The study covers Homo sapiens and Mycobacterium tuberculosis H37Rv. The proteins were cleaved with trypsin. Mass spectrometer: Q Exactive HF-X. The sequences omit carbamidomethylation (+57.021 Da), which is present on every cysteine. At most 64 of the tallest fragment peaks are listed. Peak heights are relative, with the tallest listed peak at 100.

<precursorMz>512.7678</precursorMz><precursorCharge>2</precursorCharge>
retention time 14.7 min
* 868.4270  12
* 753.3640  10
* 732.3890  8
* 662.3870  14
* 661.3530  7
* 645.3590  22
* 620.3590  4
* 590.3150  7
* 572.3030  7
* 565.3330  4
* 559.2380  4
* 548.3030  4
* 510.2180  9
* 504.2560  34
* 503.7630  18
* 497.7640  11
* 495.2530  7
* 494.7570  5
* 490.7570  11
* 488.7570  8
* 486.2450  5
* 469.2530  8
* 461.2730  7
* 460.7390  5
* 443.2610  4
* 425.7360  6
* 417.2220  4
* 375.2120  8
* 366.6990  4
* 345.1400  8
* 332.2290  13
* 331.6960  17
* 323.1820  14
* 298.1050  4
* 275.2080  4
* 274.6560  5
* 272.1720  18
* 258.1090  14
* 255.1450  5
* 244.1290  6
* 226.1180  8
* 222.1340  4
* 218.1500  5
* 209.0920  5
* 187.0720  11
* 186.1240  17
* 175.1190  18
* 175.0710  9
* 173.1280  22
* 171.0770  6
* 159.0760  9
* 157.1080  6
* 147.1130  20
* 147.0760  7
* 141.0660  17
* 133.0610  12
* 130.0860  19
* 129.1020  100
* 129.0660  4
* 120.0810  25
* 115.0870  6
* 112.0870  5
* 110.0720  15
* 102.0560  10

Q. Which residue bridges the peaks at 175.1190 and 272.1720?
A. With a residue mass of 97.0528, proline (P) matches the gap of 97.0530.

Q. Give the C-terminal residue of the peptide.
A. Arginine (R)

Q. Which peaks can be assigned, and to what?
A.
175.1190	y1
272.1720	y2
565.3330	y4
662.3870	y5
331.6960	y5++
375.2120	y6++
425.7360	y7++
469.2530	y8++
175.0710	b2
753.3640	b7
157.1080	y1-H2O
255.1450	y2-NH3
548.3030	y4-NH3
274.6560	y4-NH3++
645.3590	y5-NH3
323.1820	y5-NH3++
732.3890	y6-NH3
366.6990	y6-NH3++
417.2220	y7-NH3++
460.7390	y8-NH3++
258.1090	b3-H2O
345.1400	b4-H2O
147.0760	a2
503.7630	precursor-H2O++
504.2560	precursor-NH3++
110.0720	immonium H
112.0870	immonium R-NH3

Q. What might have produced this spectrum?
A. SSTSPHRPR
Confidence: very strong

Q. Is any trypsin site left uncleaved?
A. Count: 0.

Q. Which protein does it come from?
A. Plasminogen (PLG, P00747, Homo sapiens), residues 128 to 136.

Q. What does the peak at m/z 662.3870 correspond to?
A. Identity of m/z 662.3870: y5 - the last 5 residues (PHRPR), charge 1+.